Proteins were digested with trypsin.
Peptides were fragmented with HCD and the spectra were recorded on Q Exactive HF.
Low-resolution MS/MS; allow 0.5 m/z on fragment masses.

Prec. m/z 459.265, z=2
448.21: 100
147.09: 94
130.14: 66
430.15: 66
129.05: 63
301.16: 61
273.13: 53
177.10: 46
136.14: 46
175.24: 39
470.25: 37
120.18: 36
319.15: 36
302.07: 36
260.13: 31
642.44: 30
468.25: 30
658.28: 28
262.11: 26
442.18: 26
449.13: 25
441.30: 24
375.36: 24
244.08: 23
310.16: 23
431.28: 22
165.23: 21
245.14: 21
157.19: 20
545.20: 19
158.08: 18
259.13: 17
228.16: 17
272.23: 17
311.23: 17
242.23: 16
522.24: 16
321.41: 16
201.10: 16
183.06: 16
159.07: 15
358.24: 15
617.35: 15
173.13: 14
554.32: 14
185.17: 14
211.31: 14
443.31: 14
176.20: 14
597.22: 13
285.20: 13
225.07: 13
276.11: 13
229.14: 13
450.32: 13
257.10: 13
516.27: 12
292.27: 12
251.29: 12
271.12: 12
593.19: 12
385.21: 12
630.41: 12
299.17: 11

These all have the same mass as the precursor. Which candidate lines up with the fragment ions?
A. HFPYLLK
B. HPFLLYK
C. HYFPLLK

C fits best. Matching b and y ions: 6 for A, 2 for B and 9 for C.

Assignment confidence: probable
Ion assignments: [(120.18, "imm. F"), (129.05, "y1-H2O"), (136.14, "imm. Y"), (147.09, "y1"), (260.13, "y2"), (273.13, "a2"), (301.16, "b2"), (430.15, "b3-H2O"), (431.28, "b3-H2O isotope"), (448.21, "b3"), (449.13, "b3 isotope"), (470.25, "y4"), (545.20, "b4"), (617.35, "y5"), (658.28, "b5")]